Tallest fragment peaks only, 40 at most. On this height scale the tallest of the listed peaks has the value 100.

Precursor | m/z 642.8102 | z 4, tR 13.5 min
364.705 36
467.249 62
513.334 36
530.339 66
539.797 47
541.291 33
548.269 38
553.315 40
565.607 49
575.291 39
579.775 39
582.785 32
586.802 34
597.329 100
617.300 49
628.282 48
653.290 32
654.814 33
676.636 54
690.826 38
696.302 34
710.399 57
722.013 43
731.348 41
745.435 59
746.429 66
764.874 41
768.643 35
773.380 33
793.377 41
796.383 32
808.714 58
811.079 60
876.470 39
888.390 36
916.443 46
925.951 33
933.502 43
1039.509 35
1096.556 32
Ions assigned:
* 530.339 = y4
* 745.435 = y6 +SQ
* 876.470 = y7 +M
* 933.502 = y8 +G
* 467.249 = y8²⁺
* 654.814 = y11²⁺ +MDE
* 1039.509 = y18²⁺
* 364.705 = y6-NH3²⁺
* 916.443 = y16-NH3²⁺
Possible peptides: {"FSQQTQHKGFAMDEGMSQVRKQ": "90%"}
Modifications: none; Molecular formula: C108H170N34O35S2; Matched intensity: 24%; Bond coverage: 6 of 21; Precursor neutral mass: 2567.212 Da

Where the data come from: The sample was sourced from Mus musculus. Sample conditions: material: muscle; extract: endogenous peptide extract. Digestion enzyme: none used. The peptides were measured on timsTOF HT.